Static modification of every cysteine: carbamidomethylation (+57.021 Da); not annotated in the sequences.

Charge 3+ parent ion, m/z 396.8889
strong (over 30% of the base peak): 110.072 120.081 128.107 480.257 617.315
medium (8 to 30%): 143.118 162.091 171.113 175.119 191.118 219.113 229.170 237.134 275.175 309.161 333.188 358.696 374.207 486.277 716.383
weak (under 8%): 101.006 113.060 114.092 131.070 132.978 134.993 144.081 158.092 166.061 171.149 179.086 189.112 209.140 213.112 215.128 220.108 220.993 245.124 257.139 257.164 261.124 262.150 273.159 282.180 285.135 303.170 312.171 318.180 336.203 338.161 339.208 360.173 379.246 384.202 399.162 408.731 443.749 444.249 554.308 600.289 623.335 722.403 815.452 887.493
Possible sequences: {"(ac)-LFAVVHFASR": "confident, 99%"}
Calculated monoisotopic mass: 1187.6451 Da
Cleavages seen: 8 of 9
From protein: Large ribosomal subunit protein bL21m (MRPL21, Q7Z2W9)
Protein positions: 95-104
Taxon: Homo sapiens
Stretches of unproven order: L1-F2
Assignments: 110.072 imm H | 120.081 imm F | 128.107 a1 | 143.118 internal-AV-CO | 158.092 y1-NH3 | 171.113 internal-AV | 175.119 y1 | 191.118 internal-FA-CO | 209.140 internal-VH-CO | 219.113 internal-FA | 237.134 internal-VH | 245.124 y2-NH3 | 257.139 internal-HF-CO | 262.150 y2 | 275.175 a2 | 285.135 internal-HF | 303.170 b2 | 309.161 y5^2 | 318.180 internal-FAV | 333.188 y3 | 336.203 internal-VVH | 358.696 y6^2 | 374.207 b3 | 384.202 internal-VHF | 443.749 y8^2 | 444.249 y8^2 13C | 480.257 y4 | 600.289 y5-NH3 | 617.315 y5 | 716.383 y6 | 815.452 y7

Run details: The sample comes from Homo sapiens. The sample: strain: SH-SY5Y; material: cells; genotype: tetracycline-inducible TrkA expression, induced; treatment: NGF, unstimulated control (SILAC mix); method: Q Exactive, triple SILAC labelling; extract: whole proteome, fractionated; silac time points: 0, 24, 48 h; fraction: F10. The digesting enzyme was trypsin. The method of fragmentation was HCD.